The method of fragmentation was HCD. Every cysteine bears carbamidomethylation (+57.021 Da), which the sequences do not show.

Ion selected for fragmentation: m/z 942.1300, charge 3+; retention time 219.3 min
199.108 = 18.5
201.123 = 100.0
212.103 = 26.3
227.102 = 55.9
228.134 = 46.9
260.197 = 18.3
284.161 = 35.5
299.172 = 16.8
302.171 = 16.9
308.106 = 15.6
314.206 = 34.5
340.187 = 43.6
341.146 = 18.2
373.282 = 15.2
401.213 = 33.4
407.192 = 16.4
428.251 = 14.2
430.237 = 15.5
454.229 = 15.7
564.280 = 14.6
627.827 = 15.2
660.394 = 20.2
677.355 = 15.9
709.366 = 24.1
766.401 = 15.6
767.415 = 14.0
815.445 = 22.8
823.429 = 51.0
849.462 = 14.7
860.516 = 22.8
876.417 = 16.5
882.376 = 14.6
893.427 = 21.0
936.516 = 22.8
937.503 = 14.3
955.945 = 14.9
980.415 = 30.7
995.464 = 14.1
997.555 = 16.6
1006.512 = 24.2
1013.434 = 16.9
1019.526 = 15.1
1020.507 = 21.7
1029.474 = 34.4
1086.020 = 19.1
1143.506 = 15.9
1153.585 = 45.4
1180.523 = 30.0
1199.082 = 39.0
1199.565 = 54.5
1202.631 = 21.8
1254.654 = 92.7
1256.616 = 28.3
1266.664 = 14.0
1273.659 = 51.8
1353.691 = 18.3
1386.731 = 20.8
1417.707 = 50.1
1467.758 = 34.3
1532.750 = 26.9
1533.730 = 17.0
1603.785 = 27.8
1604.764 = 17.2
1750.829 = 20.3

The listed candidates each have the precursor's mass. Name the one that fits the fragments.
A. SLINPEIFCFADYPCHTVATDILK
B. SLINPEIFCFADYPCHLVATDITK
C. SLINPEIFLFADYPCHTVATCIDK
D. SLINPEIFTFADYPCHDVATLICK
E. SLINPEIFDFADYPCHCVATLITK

The answer is A, SLINPEIFCFADYPCHTVATDILK. Per candidate, the matched b and y ions number 20 for A, 17 for B, 9 for C, 8 for D and 8 for E.

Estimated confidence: 99%
Peaks accounted for: 201.123 b2, 260.197 y2, 314.206 b3, 340.187 int(PEI), 341.146 int(NPE), 373.282 y3, 428.251 b4, 454.229 int(INPE), 627.827 y11(2+), 660.394 y6, 709.366 y12(2+), 767.415 b7, 860.516 y8, 955.945 y16(2+), 997.555 y9, 1029.474 y17(2+), 1086.020 y18(2+), 1199.082 y20(2+), 1254.654 y11, 1417.707 y12, 1532.750 y13, 1603.785 y14, 1750.829 y15